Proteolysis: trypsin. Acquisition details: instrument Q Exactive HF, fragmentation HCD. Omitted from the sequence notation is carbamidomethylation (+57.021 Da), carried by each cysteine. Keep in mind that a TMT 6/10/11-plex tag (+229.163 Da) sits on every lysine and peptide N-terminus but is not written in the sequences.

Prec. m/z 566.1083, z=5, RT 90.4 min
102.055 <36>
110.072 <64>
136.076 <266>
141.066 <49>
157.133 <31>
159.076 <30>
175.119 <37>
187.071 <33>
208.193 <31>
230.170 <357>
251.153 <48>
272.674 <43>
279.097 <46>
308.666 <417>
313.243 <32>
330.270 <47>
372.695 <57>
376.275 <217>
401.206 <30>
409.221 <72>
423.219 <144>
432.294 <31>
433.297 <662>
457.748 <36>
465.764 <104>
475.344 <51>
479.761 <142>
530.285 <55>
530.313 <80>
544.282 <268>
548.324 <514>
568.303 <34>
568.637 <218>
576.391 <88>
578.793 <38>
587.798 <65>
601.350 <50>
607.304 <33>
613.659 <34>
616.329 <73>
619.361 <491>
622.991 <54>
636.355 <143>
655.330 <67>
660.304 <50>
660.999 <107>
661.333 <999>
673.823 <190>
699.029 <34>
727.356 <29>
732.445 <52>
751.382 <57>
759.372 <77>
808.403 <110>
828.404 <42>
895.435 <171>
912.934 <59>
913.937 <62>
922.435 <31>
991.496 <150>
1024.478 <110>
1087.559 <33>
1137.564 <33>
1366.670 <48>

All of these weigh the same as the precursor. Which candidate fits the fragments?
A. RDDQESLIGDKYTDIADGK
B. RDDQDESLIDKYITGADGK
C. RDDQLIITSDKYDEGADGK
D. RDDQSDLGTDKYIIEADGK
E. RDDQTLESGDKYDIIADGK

RDDQTLESGDKYDIIADGK, labeled E. Compare the matched b and y ions: 10 for A, 8 for B, 9 for C, 8 for D and 20 for E.

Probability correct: 99%
Annotated peaks:
376.275 y1
433.297 y2
548.324 y3
619.361 y4
732.445 y5
251.153 b2^2+
616.329 b3
308.666 b3^2+
372.695 b4^2+
423.219 b5^2+
479.761 b6^2+
1087.559 b7
544.282 b7^2+
587.798 b8^2+
673.823 b10^2+
568.637 b11^3+
622.991 b12^3+
991.496 b13^2+
661.333 b13^3+
699.029 b14^3+
530.313 y3-H2O
601.350 y4-H2O
727.356 b4-NH3
828.404 b5-NH3
578.793 b8-H2O^2+
607.304 b9-H2O^2+
159.076 internal AD-CO
187.071 internal AD
279.097 internal YD
636.355 internal DKY
751.382 internal DKYD
102.055 immonium E
136.076 immonium Y
230.170 tag ion
Probably co-isolated: EDEGVYTVTVK (3+, m/z 566.65): y2 475.344, y3 576.391, b4 660.304, b5 759.372, b6 922.435